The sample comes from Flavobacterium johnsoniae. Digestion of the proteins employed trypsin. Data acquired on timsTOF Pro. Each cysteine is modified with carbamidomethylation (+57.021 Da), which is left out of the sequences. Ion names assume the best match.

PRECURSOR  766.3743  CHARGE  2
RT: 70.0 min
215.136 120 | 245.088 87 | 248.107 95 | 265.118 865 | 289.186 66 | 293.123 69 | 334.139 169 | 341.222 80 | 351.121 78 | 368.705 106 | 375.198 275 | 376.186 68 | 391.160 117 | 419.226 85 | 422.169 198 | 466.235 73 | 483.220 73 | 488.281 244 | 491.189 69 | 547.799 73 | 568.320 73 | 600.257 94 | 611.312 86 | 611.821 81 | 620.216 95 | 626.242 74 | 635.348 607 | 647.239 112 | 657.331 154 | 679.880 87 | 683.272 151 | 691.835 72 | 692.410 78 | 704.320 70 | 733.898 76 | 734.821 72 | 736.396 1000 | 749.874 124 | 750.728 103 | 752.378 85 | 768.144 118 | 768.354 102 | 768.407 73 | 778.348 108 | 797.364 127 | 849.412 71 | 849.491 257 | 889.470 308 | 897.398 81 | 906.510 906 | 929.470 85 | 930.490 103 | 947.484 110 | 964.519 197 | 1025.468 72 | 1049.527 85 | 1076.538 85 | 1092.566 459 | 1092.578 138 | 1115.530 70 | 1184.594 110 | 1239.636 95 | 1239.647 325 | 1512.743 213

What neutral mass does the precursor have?
Subtract 1.00728 from the m/z and multiply the result by 2: 1530.734 Da.

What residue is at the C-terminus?
Lysine, written K.

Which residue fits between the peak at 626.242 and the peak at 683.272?
Taking the difference yields 57.030, in agreement with glycine (G), residue mass 57.021.

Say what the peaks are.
{"375.198": "y3", "488.281": "y4", "635.348": "y5", "736.396": "y6", "368.705": "y6²⁺", "849.491": "y7", "906.510": "y8", "1092.566": "y10", "1239.636": "y11", "626.242": "b5", "683.272": "b6", "897.398": "b8", "889.470": "y8-NH3", "611.312": "y11-H2O²⁺", "422.169": "b3-H2O", "778.348": "b7-H2O", "265.118": "a2", "334.139": "FGE internal", "391.160": "FGEG internal", "419.226": "GITF internal"}

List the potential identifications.
EYFGEGITFINNK - firm, 99%